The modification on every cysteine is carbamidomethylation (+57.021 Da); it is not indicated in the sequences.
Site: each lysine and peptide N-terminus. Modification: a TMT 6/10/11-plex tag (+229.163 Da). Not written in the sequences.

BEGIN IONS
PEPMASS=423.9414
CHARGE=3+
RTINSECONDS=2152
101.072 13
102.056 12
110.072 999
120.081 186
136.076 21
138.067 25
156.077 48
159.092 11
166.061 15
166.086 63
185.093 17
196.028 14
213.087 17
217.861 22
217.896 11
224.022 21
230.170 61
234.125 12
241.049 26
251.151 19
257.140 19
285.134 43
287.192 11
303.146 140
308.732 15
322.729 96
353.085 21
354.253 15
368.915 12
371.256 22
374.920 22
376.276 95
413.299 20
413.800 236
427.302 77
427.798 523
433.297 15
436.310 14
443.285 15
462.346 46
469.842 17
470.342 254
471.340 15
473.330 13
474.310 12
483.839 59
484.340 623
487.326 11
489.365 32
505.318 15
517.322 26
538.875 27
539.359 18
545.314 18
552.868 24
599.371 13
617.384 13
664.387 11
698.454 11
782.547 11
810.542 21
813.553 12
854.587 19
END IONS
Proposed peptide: GKPILHF
Probability correct: 0.98
Modified residues: only the fixed ones; Calculated mass: 1268.8011 Da; Error: +1.0 ppm; Bonds covered: 6 of 6; Order taken from the database: none
Assigned peaks: 166.086 (y1+), 303.146 (y2+), 287.192 (b1+), 322.729 (b2++), 371.256 (b3++), 854.587 (b4+), 427.798 (b4++), 484.340 (b5++), 552.868 (b6++), 285.134 (y2-H2O+), 251.151 (int LH), 110.072 (imm. H), 120.081 (imm. F), 230.170 (whole tag)

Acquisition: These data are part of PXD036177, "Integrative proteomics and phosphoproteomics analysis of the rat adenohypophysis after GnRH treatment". Sample organism: Rattus norvegicus. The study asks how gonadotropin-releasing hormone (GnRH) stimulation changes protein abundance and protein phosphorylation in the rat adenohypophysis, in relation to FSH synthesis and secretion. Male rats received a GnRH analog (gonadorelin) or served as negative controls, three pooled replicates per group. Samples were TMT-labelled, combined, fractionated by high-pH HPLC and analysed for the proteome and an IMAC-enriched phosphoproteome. Recorded for this sample: material: adenohypophysis; multiplexed conditions: negative control and GnRH (gonadorelin) treated. Digest: trypsin. Instrument and fragmentation method: Q Exactive HF, HCD.